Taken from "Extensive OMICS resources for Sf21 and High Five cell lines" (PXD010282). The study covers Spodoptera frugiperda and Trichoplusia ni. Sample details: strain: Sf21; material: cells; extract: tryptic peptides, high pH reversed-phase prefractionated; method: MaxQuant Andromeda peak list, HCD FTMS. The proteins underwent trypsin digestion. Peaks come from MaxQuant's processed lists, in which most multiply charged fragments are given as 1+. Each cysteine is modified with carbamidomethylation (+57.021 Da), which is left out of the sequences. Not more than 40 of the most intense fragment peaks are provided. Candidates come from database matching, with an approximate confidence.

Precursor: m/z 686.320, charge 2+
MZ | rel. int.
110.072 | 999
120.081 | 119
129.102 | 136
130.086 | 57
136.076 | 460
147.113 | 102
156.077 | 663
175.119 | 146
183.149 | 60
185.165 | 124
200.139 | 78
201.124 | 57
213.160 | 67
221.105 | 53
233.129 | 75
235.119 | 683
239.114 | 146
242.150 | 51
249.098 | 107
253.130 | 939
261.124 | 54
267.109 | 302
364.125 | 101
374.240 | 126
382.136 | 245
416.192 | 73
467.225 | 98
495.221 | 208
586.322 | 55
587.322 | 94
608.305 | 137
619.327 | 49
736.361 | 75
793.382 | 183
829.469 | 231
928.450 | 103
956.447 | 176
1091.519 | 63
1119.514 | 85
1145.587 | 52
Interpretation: HEDILQGYYPH (very high, 99%)
Explained intensity: 79%; Backbone bonds with an ion: 9 of 10
Labelled peaks:
Imm-H	110.072
Imm-Y	136.076
y1	156.077
int. YP-CO	233.129
y2-H2O	235.119
a2	239.114
int. LQ	242.150
b2-H2O	249.098
y2	253.130
int. YP	261.124
b2	267.109
b3-H2O	364.125
b3	382.136
y3	416.192
a4	467.225
b4	495.221
b5	608.305
b6	736.361
b7	793.382
a8	928.450
b8	956.447
a9	1091.519
b9	1119.514